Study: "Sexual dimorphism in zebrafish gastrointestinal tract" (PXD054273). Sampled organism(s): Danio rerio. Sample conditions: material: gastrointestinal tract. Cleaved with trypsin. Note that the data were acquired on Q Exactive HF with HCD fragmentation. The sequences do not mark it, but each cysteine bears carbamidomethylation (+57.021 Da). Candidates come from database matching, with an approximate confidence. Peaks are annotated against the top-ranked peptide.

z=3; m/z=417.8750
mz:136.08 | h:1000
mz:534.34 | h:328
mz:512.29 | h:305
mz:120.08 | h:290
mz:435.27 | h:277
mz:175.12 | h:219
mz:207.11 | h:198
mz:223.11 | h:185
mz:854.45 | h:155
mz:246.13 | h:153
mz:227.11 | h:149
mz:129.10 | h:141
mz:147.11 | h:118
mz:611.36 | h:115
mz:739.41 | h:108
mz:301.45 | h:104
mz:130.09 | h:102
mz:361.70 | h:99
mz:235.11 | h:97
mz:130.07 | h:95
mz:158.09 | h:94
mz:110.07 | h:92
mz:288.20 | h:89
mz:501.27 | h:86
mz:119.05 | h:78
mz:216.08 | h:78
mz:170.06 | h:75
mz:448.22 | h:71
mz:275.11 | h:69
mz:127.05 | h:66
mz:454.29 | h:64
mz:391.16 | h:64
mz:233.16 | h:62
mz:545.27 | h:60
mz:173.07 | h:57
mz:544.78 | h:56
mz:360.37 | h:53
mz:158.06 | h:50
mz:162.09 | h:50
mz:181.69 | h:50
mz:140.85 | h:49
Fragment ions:
m/z 175.12: y1 +R
m/z 288.20: y2 +L
m/z 512.29: y4 +SH
m/z 611.36: y5 +V
m/z 739.41: y6 +Q
m/z 854.45: y7 +D
m/z 501.27: y8 2+ +F
m/z 544.78: y9 2+ +S
m/z 158.09: y1-NH3
m/z 361.70: y6-NH3 2+
m/z 223.11: a2
m/z 207.11: int SF-CO
m/z 235.11: int SF
m/z 110.07: immonium H
m/z 120.08: immonium F
m/z 136.08: immonium Y
Best hit: YSFDQVSHLR [very high]
Mods: none; Molecular formula: C56H82N16O17; Calculated monoisotopic mass: 1250.6044 Da; Error: -1.0 ppm; Share of listed intensity explained: 56%; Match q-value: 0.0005; Protein: Aldehyde dehydrogenase family 3 member A2a isoform X1 (aldh3a2a, A0A8M3ASN0); Order not fixed by the main ion series: S7-H8